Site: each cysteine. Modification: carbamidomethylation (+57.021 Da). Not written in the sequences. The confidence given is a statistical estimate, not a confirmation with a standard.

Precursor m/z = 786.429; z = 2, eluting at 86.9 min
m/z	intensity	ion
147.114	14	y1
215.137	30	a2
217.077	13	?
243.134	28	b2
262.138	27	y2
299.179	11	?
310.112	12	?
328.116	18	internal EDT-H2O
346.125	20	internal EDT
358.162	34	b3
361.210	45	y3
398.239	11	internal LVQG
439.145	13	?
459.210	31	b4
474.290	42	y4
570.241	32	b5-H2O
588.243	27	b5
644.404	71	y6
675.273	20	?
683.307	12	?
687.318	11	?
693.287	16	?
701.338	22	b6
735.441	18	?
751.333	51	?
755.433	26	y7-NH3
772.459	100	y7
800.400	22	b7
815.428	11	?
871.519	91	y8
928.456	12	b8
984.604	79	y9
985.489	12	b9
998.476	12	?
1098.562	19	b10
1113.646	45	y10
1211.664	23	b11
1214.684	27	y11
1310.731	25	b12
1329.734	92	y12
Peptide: LEDTELVQGIIVDK (prob. 0.99)
Modifications: none; Chemical formula: C69H118N16O25; Calculated mass: 1570.8454 Da; Explained intensity: 84%; Bond coverage: 12 of 13; Observed mass: 1570.843 Da; Order not shown by the fragments: L1-E2

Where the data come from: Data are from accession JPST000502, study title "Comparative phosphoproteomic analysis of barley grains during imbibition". The sample: organism: Hordeum vulgare; strain: Golden Promise; material: embryo; extract: phosphopeptide enrichment (HAMMOC, titania). The digest was prepared with trypsin. Acquisition was done on TripleTOF 5600.